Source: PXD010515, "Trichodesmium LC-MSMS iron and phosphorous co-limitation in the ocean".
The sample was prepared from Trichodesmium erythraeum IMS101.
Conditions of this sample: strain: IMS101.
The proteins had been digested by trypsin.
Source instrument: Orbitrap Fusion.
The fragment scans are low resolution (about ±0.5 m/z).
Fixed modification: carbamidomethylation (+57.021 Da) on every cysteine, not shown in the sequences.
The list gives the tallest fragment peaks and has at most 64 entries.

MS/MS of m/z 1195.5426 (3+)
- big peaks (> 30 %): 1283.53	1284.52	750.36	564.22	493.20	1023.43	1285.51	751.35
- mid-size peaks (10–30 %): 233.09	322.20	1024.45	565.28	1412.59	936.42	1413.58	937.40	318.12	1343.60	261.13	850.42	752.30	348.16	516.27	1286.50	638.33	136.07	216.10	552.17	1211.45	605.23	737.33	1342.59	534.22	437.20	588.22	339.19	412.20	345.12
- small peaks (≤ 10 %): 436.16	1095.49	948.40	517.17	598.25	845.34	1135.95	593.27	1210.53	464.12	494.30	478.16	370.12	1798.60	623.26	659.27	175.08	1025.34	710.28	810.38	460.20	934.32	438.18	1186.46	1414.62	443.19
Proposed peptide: FLGFSTDNNVDVTNYVGNSQEPYSWWAGNFR (near certain)
Mods: none
Error: -0.3 ppm
Bond coverage: 17 of 30
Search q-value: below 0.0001
Taxon: Trichodesmium erythraeum
Neutral mass: 3583.606 Da
Residues the ladder does not order: F1-L2, F4-S5, T6-V10, V12-V16, G17-Q20
Ions assigned: y1 +R at 175.08; y2 +F at 322.20; y3 +N at 436.16; y4 +G at 493.20; y5 +A at 564.22; y6 +W at 750.36; y7 +W at 936.42; y8 +S at 1023.43; y9 +Y at 1186.46; y10 +P at 1283.53; y11 +E at 1412.59; y15 at 1798.60; b2 +FL at 261.13; b3 +G at 318.12; b5 +FS at 552.17; b10 at 1095.49; b11 +D at 1210.53; b5-H2O at 534.22; a2 at 233.09; a4 at 437.20; imm. Y at 136.07; y4 13C at 494.30; y5 13C at 565.28; y6 13C at 751.35; y8 13C at 1024.45; y10 13C at 1284.52; y11 13C at 1413.58